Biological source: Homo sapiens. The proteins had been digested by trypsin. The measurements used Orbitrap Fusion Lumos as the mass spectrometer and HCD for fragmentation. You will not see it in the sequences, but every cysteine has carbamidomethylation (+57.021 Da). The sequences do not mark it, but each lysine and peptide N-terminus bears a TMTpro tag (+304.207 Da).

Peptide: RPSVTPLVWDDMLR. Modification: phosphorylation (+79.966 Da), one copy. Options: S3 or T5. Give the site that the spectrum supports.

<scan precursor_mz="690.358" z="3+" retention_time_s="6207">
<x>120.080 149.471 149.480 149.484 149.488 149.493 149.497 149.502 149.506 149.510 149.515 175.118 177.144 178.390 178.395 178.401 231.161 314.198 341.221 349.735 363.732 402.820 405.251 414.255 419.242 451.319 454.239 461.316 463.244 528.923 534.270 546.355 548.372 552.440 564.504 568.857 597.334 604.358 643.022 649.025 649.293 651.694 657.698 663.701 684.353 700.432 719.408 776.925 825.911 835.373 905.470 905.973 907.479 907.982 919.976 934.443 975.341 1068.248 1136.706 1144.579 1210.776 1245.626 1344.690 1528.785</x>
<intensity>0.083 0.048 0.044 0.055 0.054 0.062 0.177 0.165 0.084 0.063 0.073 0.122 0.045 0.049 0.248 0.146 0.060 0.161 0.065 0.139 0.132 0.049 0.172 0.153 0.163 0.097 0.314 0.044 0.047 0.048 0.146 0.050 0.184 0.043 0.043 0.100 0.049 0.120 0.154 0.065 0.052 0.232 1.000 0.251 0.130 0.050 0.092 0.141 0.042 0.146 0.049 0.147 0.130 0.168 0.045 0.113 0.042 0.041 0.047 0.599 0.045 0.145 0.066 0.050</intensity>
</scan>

Answer: S3 (RPS(+79.97)VTPLVWDDMLR). Placement on S3 fits y10 at 1245.626 and y11 at 1344.690; placement on T5 does not.

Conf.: confident, 99%
Peak assignments:
- 175.118: y1
- 231.161: b1²⁺
- 314.198: b3-H3PO4²⁺
- 363.732: b4-H3PO4²⁺
- 414.255: b5-H3PO4²⁺
- 419.242: y3
- 454.239: b5-H2O²⁺
- 461.316: b1
- 463.244: b5²⁺
- 534.270: y4
- 568.857: b8-H3PO4²⁺
- 649.293: y5
- 657.698: p-H3PO4³⁺
- 684.353: p-H2O³⁺
- 719.408: b10-H3PO4²⁺
- 776.925: b11-H3PO4²⁺
- 825.911: b11²⁺
- 835.373: y6
- 934.443: y7
- 1136.706: b8-H3PO4
- 1144.579: y9
- 1245.626: y10
- 1344.690: y11